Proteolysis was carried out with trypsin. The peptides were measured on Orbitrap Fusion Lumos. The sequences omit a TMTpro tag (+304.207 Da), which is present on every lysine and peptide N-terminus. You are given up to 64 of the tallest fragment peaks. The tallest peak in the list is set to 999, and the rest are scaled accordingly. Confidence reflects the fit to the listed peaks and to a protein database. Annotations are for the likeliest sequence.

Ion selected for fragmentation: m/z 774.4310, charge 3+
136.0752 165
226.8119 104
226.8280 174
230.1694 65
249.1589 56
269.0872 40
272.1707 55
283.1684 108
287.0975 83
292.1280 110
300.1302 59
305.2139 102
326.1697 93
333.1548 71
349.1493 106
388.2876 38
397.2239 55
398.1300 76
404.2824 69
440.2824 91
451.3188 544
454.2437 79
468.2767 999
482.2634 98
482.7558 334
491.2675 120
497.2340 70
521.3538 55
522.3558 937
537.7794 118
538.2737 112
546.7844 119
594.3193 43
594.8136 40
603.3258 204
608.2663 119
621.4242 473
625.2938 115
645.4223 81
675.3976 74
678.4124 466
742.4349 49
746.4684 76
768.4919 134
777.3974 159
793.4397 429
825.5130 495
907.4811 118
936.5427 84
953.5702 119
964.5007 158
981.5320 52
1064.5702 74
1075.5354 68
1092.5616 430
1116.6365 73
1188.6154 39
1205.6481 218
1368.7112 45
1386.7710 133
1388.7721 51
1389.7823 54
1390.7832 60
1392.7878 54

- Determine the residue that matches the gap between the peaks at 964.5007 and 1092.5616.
  Observed 128.0609, residue mass 128.0586, matched to glutamine (Q).

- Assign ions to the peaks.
  y1+ +K = 451.32 | y2+ +A = 522.36 | y3+ +V = 621.42 | y4+ +F = 768.49 | y5+ +G = 825.51 | y6+ +Q = 953.57 | y7+ +Y = 1116.64 | b1+ +Y = 468.28 | b3+ +PL = 678.41 | b4+ +D = 793.44 | b5+ +N = 907.48 | b6+ +G = 964.50 | b7+ +Q = 1092.56 | b8+ +L = 1205.65 | b9+ +Y = 1368.71 | y6-NH3+ = 936.54 | b7-NH3+ = 1075.54 | b8-NH3+ = 1188.62 | a1+ = 440.28 | a7+ = 1064.57 | internal DNG = 287.10 | internal YQ = 292.13 | internal NGQ = 300.13 | internal PLD = 326.17 | internal QGF = 333.15 | internal YQG = 349.15 | internal PLDNG = 497.23 | internal PLDNGQ = 625.29 | Y immonium = 136.08 | whole tag = 305.21

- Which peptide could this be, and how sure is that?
  YPLDNGQLYQGFVAK (0.99)

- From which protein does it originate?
  2-oxoadipate dioxygenase/decarboxylase (Bd2420, Q6MKH3), residues 240 to 254.